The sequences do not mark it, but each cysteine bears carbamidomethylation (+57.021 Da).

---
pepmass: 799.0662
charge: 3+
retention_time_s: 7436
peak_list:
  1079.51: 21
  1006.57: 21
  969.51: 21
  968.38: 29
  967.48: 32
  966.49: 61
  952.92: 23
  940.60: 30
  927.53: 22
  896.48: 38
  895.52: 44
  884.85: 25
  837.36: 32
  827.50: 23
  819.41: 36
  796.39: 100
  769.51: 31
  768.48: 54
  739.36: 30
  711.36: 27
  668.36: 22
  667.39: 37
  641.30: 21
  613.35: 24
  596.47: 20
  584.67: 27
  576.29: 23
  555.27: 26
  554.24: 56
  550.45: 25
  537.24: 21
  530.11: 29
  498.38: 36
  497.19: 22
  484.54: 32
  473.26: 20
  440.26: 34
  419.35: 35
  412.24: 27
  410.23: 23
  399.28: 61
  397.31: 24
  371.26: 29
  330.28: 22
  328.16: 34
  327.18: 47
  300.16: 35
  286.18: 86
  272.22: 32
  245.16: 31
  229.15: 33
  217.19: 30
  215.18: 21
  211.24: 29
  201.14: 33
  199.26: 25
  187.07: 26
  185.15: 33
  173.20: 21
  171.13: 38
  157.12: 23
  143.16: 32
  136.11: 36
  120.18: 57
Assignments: 272.22 is y2 +PR, 498.38 is y4 +IL, 613.35 is y5 +D, 1006.57 is y8 +TYE, 739.36 is y13(2+), 201.14 is b2 +SL, 827.50 is b17(2+), 157.12 is y1-H2O, 940.60 is b19-H2O(2+), 173.20 is a2, 286.18 is a3, 136.11 is immonium Y
Call: SLIDMSGGGTISGNVTYEDILPR (prob. 90%)
Mods: none
Theoretical neutral mass: 2394.1737 Da
Error: +1.3 ppm
Matched intensity: 19%
Protein match: Putative radical SAM superfamily protein 1 (SPN3US_0163, G5DEQ6)
Position in protein: 189-211

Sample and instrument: Sample origin: Salmonella phage SPN3US. Sample details: material: cells; medium: M9CA medium with glucose. Digest: trypsin. Which instrument? Orbitrap Fusion Lumos. Low-resolution MS/MS; allow 0.5 m/z on fragment masses.